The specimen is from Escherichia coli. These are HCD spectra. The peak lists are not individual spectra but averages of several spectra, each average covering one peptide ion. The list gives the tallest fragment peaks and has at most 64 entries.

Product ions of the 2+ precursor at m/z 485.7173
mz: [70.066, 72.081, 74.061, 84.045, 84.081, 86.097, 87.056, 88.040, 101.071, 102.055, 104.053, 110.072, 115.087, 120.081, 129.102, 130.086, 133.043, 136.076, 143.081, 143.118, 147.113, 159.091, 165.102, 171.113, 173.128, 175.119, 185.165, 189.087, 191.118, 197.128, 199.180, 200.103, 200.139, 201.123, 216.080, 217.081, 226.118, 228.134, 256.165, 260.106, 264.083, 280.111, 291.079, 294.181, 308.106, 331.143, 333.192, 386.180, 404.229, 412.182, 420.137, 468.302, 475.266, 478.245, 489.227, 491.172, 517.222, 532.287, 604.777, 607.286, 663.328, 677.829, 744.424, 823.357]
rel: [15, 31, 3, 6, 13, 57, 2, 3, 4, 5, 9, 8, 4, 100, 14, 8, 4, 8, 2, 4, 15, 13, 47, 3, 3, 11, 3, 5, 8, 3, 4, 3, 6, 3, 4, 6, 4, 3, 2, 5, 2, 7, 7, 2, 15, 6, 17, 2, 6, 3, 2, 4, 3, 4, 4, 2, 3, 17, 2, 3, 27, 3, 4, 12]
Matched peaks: immonium K-NH3 = 84.081, immonium M = 104.053, internal AA-CO = 115.087, immonium F = 120.081, y1-H2O = 129.102, y1-NH3 = 130.086, immonium C(cam) = 133.043, internal AA = 143.081, y1 = 147.113, immonium W = 159.091, internal GAA = 200.103, internal MGA = 260.106, a2 = 280.111, b2 = 308.106, internal MGAA = 331.143, y2 = 333.192, internal GAAW = 386.180, y3 = 404.229, y7 2+ = 412.182, internal C[Carbamidomethyl]MGA = 420.137, y4 = 475.266, y5 = 532.287, y6 = 663.328, y7 = 823.357
Plausible peptides:
#1 FC[Carbamidomethyl]MGAAWK - near certain, 99%
Elemental formula: C44H63N11O10S2; Theoretical neutral mass: 969.4201 Da; Protein match: Biotin synthase (bioB, P12996); Residues: 96-103; Organism: Escherichia coli; Residues whose order the peaks leave open: none